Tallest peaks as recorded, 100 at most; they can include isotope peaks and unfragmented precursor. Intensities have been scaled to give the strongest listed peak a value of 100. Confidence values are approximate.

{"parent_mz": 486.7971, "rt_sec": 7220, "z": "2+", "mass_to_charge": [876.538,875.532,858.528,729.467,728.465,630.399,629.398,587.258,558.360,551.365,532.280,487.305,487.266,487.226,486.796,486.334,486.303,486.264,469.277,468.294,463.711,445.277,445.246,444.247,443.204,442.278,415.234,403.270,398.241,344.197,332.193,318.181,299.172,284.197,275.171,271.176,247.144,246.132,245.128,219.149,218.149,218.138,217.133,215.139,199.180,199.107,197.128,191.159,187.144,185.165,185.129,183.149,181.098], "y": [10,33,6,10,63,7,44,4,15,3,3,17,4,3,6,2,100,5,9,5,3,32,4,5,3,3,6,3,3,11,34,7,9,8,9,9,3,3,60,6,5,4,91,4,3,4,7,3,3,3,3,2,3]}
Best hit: PFVAILGGAK
Conf.: 0.99
Modified residues: none
Molecular formula: C47H77N11O11
Mass error: -0.8 ppm
Share of listed intensity explained: 68%
Cleavages seen: 8 of 9
Taxon: Chlorobaculum tepidum
Precursor neutral mass: 971.580 Da
Order not fixed by the main ion series: A9-K10
Marked peaks: 185.129 is internal-AI; 217.133 is a2; 218.138 is a2 iso1; 218.149 is y2; 219.149 is internal-FV-CO; 245.128 is b2; 246.132 is b2 iso1; 247.144 is internal-FV; 275.171 is y3; 284.197 is internal-VAI; 299.172 is internal-LGGA; 318.181 is internal-FVA; 332.193 is y4; 344.197 is b3; 415.234 is b4; 445.277 is y5; 486.796 is parent 2+; 558.360 is y6; 629.398 is y7; 630.399 is y7 iso1; 728.465 is y8; 729.467 is y8 iso1; 875.532 is y9; 876.538 is y9 iso1

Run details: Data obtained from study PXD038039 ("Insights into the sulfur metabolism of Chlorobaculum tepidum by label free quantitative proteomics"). Species sampled: Chlorobaculum tepidum TLS. Sample conditions: material: whole cell lysate; time: 20 hours post incubation. Protein cleavage by trypsin. Fragmentation by HCD.